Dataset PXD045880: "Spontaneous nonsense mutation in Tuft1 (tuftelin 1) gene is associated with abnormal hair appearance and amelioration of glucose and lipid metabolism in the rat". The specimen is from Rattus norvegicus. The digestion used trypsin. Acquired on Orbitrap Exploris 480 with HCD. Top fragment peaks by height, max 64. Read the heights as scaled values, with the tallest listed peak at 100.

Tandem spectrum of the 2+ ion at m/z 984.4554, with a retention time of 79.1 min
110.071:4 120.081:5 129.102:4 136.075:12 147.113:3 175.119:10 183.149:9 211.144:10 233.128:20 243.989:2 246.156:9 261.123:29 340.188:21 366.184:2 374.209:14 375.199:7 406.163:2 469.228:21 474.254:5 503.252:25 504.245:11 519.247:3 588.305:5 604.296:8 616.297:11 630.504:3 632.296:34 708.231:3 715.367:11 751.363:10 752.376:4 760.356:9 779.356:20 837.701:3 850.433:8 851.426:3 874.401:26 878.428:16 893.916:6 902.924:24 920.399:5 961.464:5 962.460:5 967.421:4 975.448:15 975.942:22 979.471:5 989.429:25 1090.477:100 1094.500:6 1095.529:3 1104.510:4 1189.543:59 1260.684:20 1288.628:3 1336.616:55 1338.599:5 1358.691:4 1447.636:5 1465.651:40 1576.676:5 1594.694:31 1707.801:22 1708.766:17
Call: YPLEEFVTDNQQEEAR
Estimated probability: 0.99
Runners-up: none close
Modified residues: none | Chemical formula: C85H126N22O32 | Calculated monoisotopic mass: 1966.8908 Da | Matched intensity: 88% | Backbone bonds with an ion: 15 of 15 | Neutral mass: 1966.896 Da
Interpreted peaks: y(1) at 175.12 | y(2) at 246.16 | y(3) at 375.20 | y(4) at 504.25 | y(6) at 760.36 | y(7) at 874.40 | y(8) at 989.43 | y(9) at 1090.48 | y(10) at 1189.54 | y(12) at 1465.65 | y(13) at 1594.69 | y(14) at 1707.80 | y(15)^2 at 902.92 | b(2) at 261.12 | b(3) at 374.21 | b(4) at 503.25 | b(5) at 632.30 | b(6) at 779.36 | b(7) at 878.43 | b(8) at 979.47 | b(9) at 1094.50 | b(11) at 1336.62 | y(15)-H2O^2 at 893.92 | b(8)-H2O at 961.46 | b(12)-NH3 at 1447.64 | b(13)-NH3 at 1576.68 | a(2) at 233.13 | a(5) at 604.30 | a(6) at 751.36 | a(7) at 850.43 | precursor-H2O^2 at 975.45 | precursor-NH3^2 at 975.94 | int. PL-CO at 183.15 | int. PL at 211.14 | int. PLE at 340.19 | int. EEF at 406.16 | int. PLEE at 469.23 | int. LEEF at 519.25 | int. PLEEF at 616.30 | int. PLEEFV at 715.37 | imm(F) at 120.08 | imm(Y) at 136.08 | b(8)-H2O iso1 at 962.46